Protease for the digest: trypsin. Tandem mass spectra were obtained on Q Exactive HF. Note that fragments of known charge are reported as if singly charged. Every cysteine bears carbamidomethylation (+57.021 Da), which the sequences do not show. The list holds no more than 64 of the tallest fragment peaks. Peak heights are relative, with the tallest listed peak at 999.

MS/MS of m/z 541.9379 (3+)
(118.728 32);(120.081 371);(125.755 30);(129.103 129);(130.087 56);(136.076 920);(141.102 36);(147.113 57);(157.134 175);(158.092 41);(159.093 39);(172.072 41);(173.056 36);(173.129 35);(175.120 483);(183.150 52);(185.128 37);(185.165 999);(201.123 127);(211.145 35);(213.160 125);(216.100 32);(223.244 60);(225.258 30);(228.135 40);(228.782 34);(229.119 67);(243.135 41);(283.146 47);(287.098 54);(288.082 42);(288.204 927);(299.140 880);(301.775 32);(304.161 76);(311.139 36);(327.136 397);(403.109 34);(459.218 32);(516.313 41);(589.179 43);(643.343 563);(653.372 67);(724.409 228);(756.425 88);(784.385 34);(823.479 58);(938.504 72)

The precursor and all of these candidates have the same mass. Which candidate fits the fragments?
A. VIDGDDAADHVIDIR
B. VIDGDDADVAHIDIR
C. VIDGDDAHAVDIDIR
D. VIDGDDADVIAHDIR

B fits best. In terms of matched b and y ions, the counts are 5 for A, 8 for B, 5 for C and 6 for D.

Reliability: 99%
Marked peaks:
158.092 y1-NH3
175.120 y1
185.165 a2
213.160 b2
288.082 int DGD
288.204 y2
403.109 int DGDD
516.313 y4
653.372 y5
724.409 y6
823.479 y7
938.504 y8